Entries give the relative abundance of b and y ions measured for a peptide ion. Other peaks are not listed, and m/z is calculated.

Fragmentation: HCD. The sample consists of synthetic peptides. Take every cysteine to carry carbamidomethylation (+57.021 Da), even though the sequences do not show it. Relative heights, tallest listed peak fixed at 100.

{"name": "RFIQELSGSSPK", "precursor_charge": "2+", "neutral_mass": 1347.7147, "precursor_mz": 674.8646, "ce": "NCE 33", "mz": [1192.621, 1105.564, 1018.532, 931.500, 874.478, 787.446, 675.367, 674.362, 562.283, 545.319, 475.251, 437.743, 417.261, 331.198, 244.166, 147.113], "intensity": [1, 20, 6, 4, 2, 4, 100, 9, 3, 2, 2, 1, 1, 6, 37, 5], "ann": ["y11", "b10", "b9", "b8", "b7", "b6", "y7", "b5", "y6", "b4", "y5", "b7(2+)", "b3", "y3", "y2", "y1"]}

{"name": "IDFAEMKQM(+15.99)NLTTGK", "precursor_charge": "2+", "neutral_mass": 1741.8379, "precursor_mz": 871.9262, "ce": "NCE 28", "mz": [1337.623, 1296.629, 1167.586, 1036.546, 908.451, 815.384, 780.392, 757.871, 707.307, 684.336, 648.818, 633.357, 576.266, 519.314, 447.224, 406.230, 376.187, 305.182, 204.134, 147.113], "intensity": [14, 21, 29, 21, 29, 21, 14, 100, 14, 29, 7, 7, 14, 7, 14, 36, 21, 50, 29, 7], "ann": ["b11", "y11", "y10", "y9", "y8", "y14(2+)", "y7", "y13(2+)", "b6", "y12(2+)", "y11(2+)", "y6", "b5", "y5", "b4", "y4", "b3", "y3", "y2", "y1"]}

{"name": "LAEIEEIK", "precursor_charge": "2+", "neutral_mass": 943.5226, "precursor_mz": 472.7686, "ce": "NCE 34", "mz": [831.446, 760.409, 685.340, 631.366, 518.282, 389.239, 314.171, 260.197, 185.128, 147.113], "intensity": [100, 90, 5, 46, 40, 22, 21, 51, 74, 25], "ann": ["y7", "y6", "b6", "y5", "y4", "y3", "b3", "y2", "b2", "y1"]}

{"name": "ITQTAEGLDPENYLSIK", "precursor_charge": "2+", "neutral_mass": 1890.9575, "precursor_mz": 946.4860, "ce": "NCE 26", "mz": [1677.833, 1549.774, 1545.743, 1448.727, 1432.659, 1377.690, 1248.647, 1191.626, 1078.542, 963.515, 929.457, 889.944, 866.462, 814.430, 737.419, 701.346, 689.348, 644.325, 623.376, 515.282, 460.313, 444.245, 347.229, 343.198, 260.197, 215.139, 147.113], "intensity": [2, 15, 1, 17, 2, 35, 51, 17, 47, 100, 11, 2, 3, 7, 7, 9, 1, 10, 6, 12, 7, 15, 18, 10, 4, 6, 8], "ann": ["y15", "y14", "b14", "y13", "b13", "y12", "y11", "y10", "y9", "y8", "b9", "y16(2+)", "y7", "b8", "y6", "b7", "y12(2+)", "b6", "y5", "b5", "y4", "b4", "y3", "b3", "y2", "b2", "y1"]}

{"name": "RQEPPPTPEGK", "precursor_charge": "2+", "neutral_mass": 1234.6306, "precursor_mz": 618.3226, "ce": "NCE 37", "mz": [1089.532, 1032.511, 822.436, 806.416, 725.383, 705.368, 628.330, 608.315, 531.277, 511.262, 430.230, 414.210, 403.711, 353.188, 333.177, 304.661, 285.167, 204.134, 147.113], "intensity": [10, 25, 17, 91, 15, 5, 9, 9, 4, 41, 100, 83, 4, 4, 15, 20, 10, 94, 14], "ann": ["b10", "b9", "y8", "b7", "y7", "b6", "y6", "b5", "y5", "b4", "y4", "b3", "b7(2+)", "b6(2+)", "y3", "b5(2+)", "b2", "y2", "y1"]}

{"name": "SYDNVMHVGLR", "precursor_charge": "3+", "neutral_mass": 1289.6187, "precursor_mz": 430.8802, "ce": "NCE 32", "mz": [1040.531, 925.504, 811.461, 712.392, 602.301, 581.352, 579.241, 520.769, 463.255, 444.293, 406.234, 366.130, 356.700, 345.224, 291.180, 288.203, 251.103, 175.119], "intensity": [2, 3, 16, 89, 4, 100, 2, 50, 18, 70, 19, 3, 34, 63, 52, 4, 21, 24], "ann": ["y9", "y8", "y7", "y6", "y10(2+)", "y5", "b5", "y9(2+)", "y8(2+)", "y4", "y7(2+)", "b3", "y6(2+)", "y3", "y5(2+)", "y2", "b2", "y1"]}

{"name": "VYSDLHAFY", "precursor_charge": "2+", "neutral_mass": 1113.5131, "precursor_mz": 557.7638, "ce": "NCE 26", "mz": [1015.452, 933.446, 852.389, 765.357, 715.341, 650.330, 537.246, 508.230, 467.227, 465.198, 393.693, 350.171, 329.150, 263.139, 182.081], "intensity": [35, 22, 100, 6, 2, 7, 5, 5, 4, 1, 1, 2, 10, 32, 35], "ann": ["y8", "b8", "y7", "y6", "b6", "y5", "y4", "y8(2+)", "b8(2+)", "b4", "b7(2+)", "b3", "y2", "b2", "y1"]}

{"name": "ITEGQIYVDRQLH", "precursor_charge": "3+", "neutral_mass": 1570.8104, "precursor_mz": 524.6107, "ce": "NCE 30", "mz": [1303.664, 1228.643, 1043.563, 930.479, 767.416, 729.870, 679.347, 668.347, 652.336, 614.825, 586.315, 553.320, 529.262, 522.285, 465.743, 397.219, 384.212, 277.164, 269.161, 215.139, 156.077], "intensity": [8, 2, 11, 34, 18, 100, 76, 17, 2, 51, 6, 10, 5, 11, 11, 1, 3, 1, 5, 27, 47], "ann": ["b11", "y10", "y8", "y7", "y6", "y12(2+)", "y11(2+)", "y5", "b11(2+)", "y10(2+)", "y9(2+)", "y4", "b5", "y8(2+)", "y7(2+)", "y3", "y6(2+)", "y4(2+)", "y2", "b2", "y1"]}